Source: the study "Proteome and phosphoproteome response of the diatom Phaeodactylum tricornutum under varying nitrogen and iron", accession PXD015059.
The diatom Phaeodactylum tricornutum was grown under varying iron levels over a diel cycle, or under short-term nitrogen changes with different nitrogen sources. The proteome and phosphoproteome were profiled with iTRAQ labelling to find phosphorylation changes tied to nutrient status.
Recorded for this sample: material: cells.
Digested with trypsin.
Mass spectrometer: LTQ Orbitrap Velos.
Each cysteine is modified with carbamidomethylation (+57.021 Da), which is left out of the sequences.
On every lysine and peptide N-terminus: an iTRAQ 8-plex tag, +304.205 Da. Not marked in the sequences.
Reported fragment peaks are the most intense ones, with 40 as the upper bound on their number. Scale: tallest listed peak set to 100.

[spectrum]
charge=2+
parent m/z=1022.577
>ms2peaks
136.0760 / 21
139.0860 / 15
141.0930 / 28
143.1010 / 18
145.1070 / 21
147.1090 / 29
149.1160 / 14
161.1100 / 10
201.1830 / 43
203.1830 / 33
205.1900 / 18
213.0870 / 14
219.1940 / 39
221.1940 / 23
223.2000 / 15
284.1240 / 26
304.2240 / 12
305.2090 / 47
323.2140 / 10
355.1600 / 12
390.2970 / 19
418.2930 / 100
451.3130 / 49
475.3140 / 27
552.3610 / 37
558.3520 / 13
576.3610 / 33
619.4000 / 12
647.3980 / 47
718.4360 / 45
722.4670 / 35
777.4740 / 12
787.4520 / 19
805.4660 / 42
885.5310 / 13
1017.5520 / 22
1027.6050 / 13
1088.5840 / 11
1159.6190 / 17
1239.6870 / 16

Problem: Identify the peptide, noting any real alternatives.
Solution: IGTAASPDAAYGLTK 0.99

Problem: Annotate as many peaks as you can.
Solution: 451.3130: y1, 552.3610: y2, 722.4670: y4, 885.5310: y5, 1027.6050: y7, 1239.6870: y9, 418.2930: b1, 475.3140: b2, 576.3610: b3, 647.3980: b4, 718.4360: b5, 805.4660: b6, 1017.5520: b8, 1088.5840: b9, 1159.6190: b10, 558.3520: b3-H2O, 787.4520: b6-H2O, 390.2970: a1, 619.4000: a4, 777.4740: a6, 213.0870: int(PD), 284.1240: int(PDA), 355.1600: int(PDAA), 136.0760: Y immonium, 305.2090: tag ion

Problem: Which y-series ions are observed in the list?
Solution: y1, y2, y4, y5, y7 and y9.